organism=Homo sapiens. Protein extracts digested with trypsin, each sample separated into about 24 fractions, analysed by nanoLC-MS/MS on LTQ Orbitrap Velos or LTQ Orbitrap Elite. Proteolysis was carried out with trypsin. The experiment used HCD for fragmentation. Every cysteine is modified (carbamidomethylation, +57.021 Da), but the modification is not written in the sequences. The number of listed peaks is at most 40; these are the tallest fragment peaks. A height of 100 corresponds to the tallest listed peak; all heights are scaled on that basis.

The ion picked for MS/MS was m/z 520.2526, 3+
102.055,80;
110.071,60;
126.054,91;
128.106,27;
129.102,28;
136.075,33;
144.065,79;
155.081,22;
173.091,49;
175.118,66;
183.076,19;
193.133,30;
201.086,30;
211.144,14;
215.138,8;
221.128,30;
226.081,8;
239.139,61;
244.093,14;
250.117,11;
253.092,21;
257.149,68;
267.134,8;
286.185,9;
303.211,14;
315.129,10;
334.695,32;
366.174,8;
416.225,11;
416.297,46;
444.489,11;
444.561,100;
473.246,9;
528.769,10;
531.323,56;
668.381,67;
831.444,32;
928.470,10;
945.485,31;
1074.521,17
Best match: [Acetyl]-ELEAENYHDIKR [0.99]
Mods: acetylation on the N-terminus; Chemical formula: C67H103N19O24; Theoretical neutral mass: 1557.7423 Da; Error: -4.1 ppm; Protein: Spectrin beta chain, non-erythrocytic 1 (SPTBN1, Q01082); Protein positions: 487-498; Stretches of unproven order: E1-A4
Matched peaks:
- 102.06: imm E
- 144.07: a1
- 257.15: a2
- 668.38: y5
- 175.12: y1
- 110.07: imm H
- 531.32: y4
- 173.09: int. EA-28
- 416.30: y3
- 136.08: imm Y
- 831.44: y6
- 334.70: y5(2+)
- 945.49: y7
- 201.09: int. EA
- 253.09: int. HD
- 183.08: int. EA-18
- 1074.52: y8
- 244.09: int. EN
- 303.21: y2
- 416.23: y6(2+)
- 315.13: int. AEN
- 286.19: y2-17
- 473.25: y7(2+)
- 267.13: b2-18
- 366.17: int. HDI
- 226.08: int. EN-18